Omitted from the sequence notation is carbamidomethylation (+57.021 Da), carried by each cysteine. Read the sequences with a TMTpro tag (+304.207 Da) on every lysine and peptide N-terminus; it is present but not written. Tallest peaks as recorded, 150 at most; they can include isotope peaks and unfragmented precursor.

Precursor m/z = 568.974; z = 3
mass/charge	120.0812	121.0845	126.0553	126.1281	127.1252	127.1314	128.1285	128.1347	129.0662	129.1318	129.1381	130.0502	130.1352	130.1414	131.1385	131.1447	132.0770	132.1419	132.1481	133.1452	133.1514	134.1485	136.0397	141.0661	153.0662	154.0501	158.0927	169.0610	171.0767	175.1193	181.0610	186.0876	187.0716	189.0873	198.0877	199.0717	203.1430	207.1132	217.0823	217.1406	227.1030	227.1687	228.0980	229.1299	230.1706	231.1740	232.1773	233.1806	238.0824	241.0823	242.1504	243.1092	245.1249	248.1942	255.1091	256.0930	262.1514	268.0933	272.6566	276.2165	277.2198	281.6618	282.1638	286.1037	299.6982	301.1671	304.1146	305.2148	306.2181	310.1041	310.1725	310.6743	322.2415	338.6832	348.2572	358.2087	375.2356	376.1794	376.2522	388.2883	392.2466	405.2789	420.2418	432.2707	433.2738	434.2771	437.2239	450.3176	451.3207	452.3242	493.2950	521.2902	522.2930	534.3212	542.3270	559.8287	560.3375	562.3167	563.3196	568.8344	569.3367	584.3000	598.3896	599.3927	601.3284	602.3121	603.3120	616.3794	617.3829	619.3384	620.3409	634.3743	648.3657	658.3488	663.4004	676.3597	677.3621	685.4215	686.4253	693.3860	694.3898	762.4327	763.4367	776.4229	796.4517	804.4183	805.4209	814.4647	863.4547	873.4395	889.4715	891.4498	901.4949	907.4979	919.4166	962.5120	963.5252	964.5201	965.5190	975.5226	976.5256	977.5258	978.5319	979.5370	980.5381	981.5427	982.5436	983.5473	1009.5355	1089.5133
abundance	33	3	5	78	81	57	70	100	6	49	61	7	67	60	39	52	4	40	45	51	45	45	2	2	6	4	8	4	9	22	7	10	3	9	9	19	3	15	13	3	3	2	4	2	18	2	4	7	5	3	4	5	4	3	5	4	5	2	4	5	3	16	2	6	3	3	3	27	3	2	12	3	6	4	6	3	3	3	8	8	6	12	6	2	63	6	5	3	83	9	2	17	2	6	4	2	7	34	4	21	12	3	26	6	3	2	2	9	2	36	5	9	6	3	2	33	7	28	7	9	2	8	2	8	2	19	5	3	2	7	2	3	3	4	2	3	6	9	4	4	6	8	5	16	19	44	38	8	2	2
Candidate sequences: {"QEGGQSESFK": "confident"}
Modified residues: only the fixed ones | Formula: C61[13C]14H119N15[15N]4O25 | Share of listed intensity explained: 72% | Cleavages seen: 9 of 9 | Taxon: Rattus norvegicus | Observed mass: 1703.900 Da | Residues the ladder does not order: none
Ions assigned: Imm-F = 120.0812, Imm-F 13C = 121.0845, reporter ion = 126.1281, reporter ion = 127.1252, reporter ion = 127.1314, reporter ion = 128.1285, reporter ion = 128.1347, reporter ion = 129.1318, reporter ion = 129.1381, reporter ion = 130.1352, reporter ion = 130.1414, reporter ion = 131.1385, reporter ion = 131.1447, reporter ion = 132.1419, reporter ion = 132.1481, reporter ion = 133.1452, reporter ion = 133.1514, reporter ion = 134.1485, GQ-CO internal = 158.0927, EG-H2O internal = 169.0610, GQ internal = 186.0876, EG internal = 187.0716, SE-CO internal = 189.0873, SE-H2O internal = 199.0717, SE internal = 217.0823, GGQ internal = 243.1092, SES-H2O internal = 286.1037, y2 2+ = 299.6982, SES internal = 304.1146, whole tag = 305.2148, whole tag 13C = 306.2181, a1 = 405.2789, b1 = 433.2738, b1 13C = 434.2771, y1 = 451.3207, y1 13C = 452.3242, a2 = 534.3212, b2 = 562.3167, b2 13C = 563.3196, y2 = 598.3896, y2 13C = 599.3927, b3-H2O = 601.3284, b3-NH3 = 602.3121, b3 = 619.3384, b3 13C = 620.3409, a4 = 648.3657, b4-H2O = 658.3488, b4 = 676.3597, b4 13C = 677.3621, y3 = 685.4215, y3 13C = 686.4253, a5 = 776.4229, y4-H2O = 796.4517, b5 = 804.4183, b5 13C = 805.4209, y4 = 814.4647, a6 = 863.4547, b6-H2O = 873.4395, b6 = 891.4498, y5 = 901.4949, b8-H2O = 1089.5133

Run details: Species: Rattus norvegicus. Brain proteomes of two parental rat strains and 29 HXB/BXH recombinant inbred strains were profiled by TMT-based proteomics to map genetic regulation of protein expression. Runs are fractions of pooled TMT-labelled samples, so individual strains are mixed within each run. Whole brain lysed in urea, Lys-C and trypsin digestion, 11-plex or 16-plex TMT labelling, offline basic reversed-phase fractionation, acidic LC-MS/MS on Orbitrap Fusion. Sample conditions: material: whole brain. enzyme=trypsin. Mass spectrometer Orbitrap Fusion, fragmentation HCD.